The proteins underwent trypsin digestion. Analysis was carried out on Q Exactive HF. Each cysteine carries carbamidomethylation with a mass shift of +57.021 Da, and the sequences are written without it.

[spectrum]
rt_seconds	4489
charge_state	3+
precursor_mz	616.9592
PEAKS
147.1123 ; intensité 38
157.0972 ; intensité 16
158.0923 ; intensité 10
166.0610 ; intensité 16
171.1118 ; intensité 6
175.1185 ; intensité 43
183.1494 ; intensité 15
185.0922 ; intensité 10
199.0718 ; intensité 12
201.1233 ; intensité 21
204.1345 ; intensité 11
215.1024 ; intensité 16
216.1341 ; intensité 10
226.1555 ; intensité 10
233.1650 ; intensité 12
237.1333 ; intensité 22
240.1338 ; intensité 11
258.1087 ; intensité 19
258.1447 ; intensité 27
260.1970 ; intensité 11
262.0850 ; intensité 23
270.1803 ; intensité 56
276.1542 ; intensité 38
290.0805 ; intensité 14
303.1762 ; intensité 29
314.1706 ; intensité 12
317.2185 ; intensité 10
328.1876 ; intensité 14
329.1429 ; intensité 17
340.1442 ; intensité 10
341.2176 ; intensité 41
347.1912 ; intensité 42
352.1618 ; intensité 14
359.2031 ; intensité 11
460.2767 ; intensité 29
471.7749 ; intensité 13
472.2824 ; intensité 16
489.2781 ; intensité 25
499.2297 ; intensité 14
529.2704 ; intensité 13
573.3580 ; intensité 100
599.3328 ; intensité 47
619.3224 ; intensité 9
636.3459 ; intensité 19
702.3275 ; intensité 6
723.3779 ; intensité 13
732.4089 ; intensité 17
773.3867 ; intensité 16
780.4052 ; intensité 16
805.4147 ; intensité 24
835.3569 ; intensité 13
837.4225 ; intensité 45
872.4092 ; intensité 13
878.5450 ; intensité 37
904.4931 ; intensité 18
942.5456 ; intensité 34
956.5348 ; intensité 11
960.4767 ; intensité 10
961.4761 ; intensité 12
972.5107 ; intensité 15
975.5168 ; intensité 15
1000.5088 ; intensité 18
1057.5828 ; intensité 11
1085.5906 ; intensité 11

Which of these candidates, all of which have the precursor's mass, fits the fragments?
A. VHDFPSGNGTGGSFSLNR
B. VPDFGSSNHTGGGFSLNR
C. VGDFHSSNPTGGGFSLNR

Best fit: A
Count the b and y ions that match: 9 for A, 4 for B and 5 for C.

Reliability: confident
Fragment ions:
ion	m/z
y_1+	175.1185
y_4+	489.2781
y_5+	636.3459
y_6+	723.3779
y_7+	780.4052
y_8+	837.4225
b_2+	237.1333
b_3+	352.1618
b_4+	499.2297
y_1-NH3+	158.0923
y_5-NH3+	619.3224